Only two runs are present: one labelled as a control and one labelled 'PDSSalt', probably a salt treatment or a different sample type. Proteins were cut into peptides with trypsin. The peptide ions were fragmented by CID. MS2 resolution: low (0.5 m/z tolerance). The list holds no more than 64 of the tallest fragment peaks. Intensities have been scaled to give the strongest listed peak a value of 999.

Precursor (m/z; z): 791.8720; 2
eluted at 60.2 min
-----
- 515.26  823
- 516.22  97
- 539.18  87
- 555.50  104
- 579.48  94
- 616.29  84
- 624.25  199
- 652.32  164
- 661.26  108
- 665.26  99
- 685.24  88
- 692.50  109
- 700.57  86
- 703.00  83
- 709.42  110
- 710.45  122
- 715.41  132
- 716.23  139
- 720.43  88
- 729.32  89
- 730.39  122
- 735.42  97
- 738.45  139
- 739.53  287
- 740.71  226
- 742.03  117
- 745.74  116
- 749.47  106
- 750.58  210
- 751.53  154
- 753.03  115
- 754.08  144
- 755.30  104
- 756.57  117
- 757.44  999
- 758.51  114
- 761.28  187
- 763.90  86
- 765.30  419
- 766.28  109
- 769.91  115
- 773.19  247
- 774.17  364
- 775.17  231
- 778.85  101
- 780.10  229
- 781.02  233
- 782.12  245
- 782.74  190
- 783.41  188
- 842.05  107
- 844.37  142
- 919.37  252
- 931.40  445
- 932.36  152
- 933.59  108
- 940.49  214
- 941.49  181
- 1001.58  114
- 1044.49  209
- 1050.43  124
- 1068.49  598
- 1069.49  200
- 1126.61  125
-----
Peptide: LFDYISDDVPNER (very high)
Monoisotopic mass: 1581.7311 Da
Precursor neutral mass: 1581.729 Da
Order taken from the database: L1-Y4, D8-V9, P10-R13
Fragment annotation: 515.26 [y4]; 1068.49 [b9]; 931.40 [y8]; 1044.49 [y9]; 1069.49 [b9 isotope]; 652.32 [b5]; 932.36 [y8 isotope]; 844.37 [y7]; 1050.43 [b9-18]; 516.22 [y4 isotope]; 729.32 [y6]; 539.18 [b4]